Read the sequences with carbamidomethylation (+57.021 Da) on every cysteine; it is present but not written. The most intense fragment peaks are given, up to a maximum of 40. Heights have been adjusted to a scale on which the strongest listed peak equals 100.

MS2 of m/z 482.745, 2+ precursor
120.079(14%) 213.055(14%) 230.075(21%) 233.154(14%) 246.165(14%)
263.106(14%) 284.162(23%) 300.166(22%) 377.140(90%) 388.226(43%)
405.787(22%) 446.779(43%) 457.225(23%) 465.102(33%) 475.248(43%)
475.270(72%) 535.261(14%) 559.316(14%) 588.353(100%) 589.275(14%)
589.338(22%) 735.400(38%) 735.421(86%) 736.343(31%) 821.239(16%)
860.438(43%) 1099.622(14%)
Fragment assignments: F immonium (120.079), b2 (230.075), y3-NH3 (300.166), b3 (377.140), y4 (388.226), y5 (475.270), y6 (588.353), y7 (735.421)
Possible peptides:
1. NDFLSAAAR [very strong, 99%]
Modified residues: none | Molecular formula: C41H65N13O14 | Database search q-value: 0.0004 | From protein: Tip120 (D915_001314, A0A4E0S2M4) | Neutral mass: 963.475 Da | Order not shown by the fragments: N1-D2, A6-R9

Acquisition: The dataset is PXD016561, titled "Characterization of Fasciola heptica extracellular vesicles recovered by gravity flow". Source organism: Fasciola hepatica. Conditions of this sample: material: extracellular vesicles from excretory-secretory products; time: adult stage, 5 h culture; extract: gravity flow dialysis isolation. Proteolysis: trypsin.